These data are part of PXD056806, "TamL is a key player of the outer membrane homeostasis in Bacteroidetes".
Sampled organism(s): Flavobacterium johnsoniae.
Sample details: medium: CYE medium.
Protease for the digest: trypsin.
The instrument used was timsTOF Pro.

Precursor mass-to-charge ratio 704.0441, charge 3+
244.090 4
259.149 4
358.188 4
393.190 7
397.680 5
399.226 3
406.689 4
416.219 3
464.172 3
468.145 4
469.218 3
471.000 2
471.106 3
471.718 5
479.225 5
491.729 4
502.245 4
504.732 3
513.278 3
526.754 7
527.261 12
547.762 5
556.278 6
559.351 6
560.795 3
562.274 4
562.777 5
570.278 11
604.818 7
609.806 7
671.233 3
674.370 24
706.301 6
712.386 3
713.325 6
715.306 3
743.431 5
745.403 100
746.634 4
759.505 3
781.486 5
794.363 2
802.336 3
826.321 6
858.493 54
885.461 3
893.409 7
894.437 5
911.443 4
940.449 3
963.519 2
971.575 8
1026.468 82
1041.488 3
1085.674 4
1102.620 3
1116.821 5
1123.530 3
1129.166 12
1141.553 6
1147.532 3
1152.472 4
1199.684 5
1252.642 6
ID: SPFHNQTVDLLIADGLIEK (confident)
Theoretical neutral mass: 2109.1106 Da | Intensity explained: 61% | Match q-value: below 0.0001
Peak annotations:
m/z 397.680: b7-H2O++
m/z 399.226: internal DGLI
m/z 406.689: b7++
m/z 469.218: b4
m/z 504.732: b9-H2O++
m/z 559.351: y5
m/z 570.278: b10++
m/z 674.370: y6
m/z 745.403: y7
m/z 794.363: b7-H2O
m/z 858.493: y8
m/z 893.409: b8-H2O
m/z 911.443: b8
m/z 963.519: y17++
m/z 971.575: y9
m/z 1026.468: b9
m/z 1199.684: y11
m/z 1252.642: b11